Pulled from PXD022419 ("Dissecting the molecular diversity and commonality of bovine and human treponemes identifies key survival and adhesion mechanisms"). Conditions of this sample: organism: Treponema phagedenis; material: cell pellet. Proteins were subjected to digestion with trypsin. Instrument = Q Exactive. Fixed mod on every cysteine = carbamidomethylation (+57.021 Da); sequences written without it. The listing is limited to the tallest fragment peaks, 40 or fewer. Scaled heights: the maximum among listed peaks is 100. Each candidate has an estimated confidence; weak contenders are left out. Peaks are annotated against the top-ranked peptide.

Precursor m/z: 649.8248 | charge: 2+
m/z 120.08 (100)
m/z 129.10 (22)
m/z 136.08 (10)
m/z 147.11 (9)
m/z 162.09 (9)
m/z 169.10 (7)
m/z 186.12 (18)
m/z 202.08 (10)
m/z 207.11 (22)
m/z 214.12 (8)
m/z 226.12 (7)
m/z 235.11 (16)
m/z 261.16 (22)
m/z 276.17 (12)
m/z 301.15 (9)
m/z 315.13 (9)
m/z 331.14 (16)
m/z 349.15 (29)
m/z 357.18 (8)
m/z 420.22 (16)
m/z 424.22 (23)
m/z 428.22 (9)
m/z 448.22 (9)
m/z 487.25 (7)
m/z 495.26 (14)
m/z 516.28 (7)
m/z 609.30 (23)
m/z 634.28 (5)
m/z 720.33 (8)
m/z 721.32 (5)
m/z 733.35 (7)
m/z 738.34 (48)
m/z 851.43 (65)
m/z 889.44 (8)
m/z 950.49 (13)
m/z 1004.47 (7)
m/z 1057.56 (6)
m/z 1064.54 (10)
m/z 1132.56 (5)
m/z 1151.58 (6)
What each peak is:
* 120.08 = immonium F
* 129.10 = y1-H2O
* 136.08 = immonium Y
* 147.11 = y1
* 186.12 = internal-NV-CO
* 202.08 = internal-SN
* 207.11 = a2
* 214.12 = internal-NV
* 235.11 = b2
* 261.16 = y2
* 301.15 = internal-SNV
* 315.13 = internal-ENA
* 331.14 = b3-H2O
* 349.15 = b3
* 357.18 = internal-IEN
* 420.22 = a4
* 424.22 = y3
* 428.22 = internal-IENA
* 448.22 = b4
* 495.26 = y4
* 609.30 = y5
* 720.33 = y6-H2O
* 721.32 = y6-NH3
* 738.34 = y6
* 851.43 = y7
* 950.49 = y8
* 1064.54 = y9
Plausible peptides: {"FSNVIENAYNK": 0.99}
Modifications: none | Theoretical neutral mass: 1297.6303 Da | Intensity explained: 86% | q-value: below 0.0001 | Measured neutral mass: 1297.635 Da